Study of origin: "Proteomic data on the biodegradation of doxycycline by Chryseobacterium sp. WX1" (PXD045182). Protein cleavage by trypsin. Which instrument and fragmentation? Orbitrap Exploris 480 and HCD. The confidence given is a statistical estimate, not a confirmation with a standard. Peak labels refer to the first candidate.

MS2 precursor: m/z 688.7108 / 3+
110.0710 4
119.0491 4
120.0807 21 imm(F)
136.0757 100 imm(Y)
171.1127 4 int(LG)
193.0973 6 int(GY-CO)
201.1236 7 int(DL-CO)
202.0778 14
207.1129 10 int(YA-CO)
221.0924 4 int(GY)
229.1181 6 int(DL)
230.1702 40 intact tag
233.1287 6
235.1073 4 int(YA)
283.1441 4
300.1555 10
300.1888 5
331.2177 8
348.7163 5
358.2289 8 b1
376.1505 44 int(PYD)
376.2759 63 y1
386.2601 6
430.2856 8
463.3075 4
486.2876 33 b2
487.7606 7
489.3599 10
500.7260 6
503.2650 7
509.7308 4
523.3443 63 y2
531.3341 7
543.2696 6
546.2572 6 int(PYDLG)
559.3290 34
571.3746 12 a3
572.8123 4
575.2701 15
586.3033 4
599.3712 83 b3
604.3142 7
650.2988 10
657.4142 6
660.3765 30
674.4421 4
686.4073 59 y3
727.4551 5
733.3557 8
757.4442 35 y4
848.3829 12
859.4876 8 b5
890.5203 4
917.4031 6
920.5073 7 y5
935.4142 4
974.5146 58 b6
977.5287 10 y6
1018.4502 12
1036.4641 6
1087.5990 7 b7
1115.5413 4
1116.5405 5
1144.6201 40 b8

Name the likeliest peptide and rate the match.
[+229.1629]-QQLPYDLGYAYFK[+229.1629] (prob. 99%)

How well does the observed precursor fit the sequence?
The computed m/z is 688.7117; the error is therefore -1.3 ppm.